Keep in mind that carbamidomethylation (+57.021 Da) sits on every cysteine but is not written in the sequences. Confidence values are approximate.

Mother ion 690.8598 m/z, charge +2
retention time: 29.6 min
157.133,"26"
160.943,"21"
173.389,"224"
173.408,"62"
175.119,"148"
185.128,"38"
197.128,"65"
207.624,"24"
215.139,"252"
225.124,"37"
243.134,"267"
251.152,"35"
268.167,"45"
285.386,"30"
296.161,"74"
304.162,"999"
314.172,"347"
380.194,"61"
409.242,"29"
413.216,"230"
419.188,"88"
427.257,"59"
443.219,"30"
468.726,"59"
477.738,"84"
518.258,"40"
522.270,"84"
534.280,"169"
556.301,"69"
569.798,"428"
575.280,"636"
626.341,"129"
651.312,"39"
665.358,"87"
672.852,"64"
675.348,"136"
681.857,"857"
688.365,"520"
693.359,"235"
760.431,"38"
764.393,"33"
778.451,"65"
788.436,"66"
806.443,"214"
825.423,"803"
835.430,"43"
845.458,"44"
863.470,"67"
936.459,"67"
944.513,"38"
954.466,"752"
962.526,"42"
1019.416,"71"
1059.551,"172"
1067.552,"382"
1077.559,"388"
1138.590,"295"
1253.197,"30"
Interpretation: ELALEHLGVDER
Confidence in the match: 0.99
Runners-up: nothing close
Matched intensity: 90%
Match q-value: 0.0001
Source protein: RNA-binding protein KhpB (khpB, A0A0D8FT43)
Residues: 16-27
Precursor neutral mass: 1379.705 Da
Order not fixed by the main ion series: none
Ion assignments: {"157.133": "int(LA-CO)", "175.119": "y_1", "185.128": "int(LA)", "215.139": "a_2", "225.124": "b_2-H2O", "243.134": "b_2", "251.152": "int(HL)", "296.161": "b_3-H2O", "304.162": "y_2", "314.172": "b_3", "380.194": "int(LEH)", "409.242": "b_4-H2O", "413.216": "y_7 2+", "419.188": "y_3", "427.257": "b_4", "477.738": "y_8 2+", "518.258": "y_4", "534.280": "y_9 2+", "556.301": "b_5", "569.798": "y_10 2+", "575.280": "y_5", "626.341": "y_11 2+", "675.348": "b_6-H2O", "681.857": "precursor-H2O 2+", "688.365": "y_6", "693.359": "b_6", "778.451": "a_7", "788.436": "b_7-H2O", "806.443": "b_7", "825.423": "y_7", "845.458": "b_8-H2O", "863.470": "b_8", "936.459": "y_8-H2O", "954.466": "y_8", "962.526": "b_9", "1059.551": "b_10-H2O", "1067.552": "y_9", "1077.559": "b_10", "1138.590": "y_10"}

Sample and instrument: Biological source: Ferrimicrobium acidiphilum DSM 19497. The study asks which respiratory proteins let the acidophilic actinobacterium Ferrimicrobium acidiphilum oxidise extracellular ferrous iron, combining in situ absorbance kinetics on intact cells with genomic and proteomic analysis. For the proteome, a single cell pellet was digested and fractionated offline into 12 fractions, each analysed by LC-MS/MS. Sample details: run type: fraction series; strain: DSM 19497; material: cells; fraction: basic reverse phase fraction 06. Protease used: trypsin. Which instrument and fragmentation? Orbitrap Fusion and HCD.